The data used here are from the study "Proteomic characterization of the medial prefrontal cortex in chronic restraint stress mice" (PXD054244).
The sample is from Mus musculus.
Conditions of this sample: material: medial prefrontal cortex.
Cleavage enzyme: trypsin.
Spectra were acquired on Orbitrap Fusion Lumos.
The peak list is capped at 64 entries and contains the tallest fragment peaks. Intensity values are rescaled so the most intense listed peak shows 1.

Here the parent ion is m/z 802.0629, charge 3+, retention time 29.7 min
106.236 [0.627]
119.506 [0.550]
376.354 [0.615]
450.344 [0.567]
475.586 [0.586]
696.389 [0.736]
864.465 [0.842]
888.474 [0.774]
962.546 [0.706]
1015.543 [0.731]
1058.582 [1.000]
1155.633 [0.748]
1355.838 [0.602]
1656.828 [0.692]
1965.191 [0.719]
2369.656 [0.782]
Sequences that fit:
1. [+42.0106]-MNSGTPPPSPSGPPPPPAPQPQAR, probability 0.60
Fragment assignments:
y6: 696.389
y8: 864.465
y10: 1058.582
y11: 1155.633
y21++: 1015.543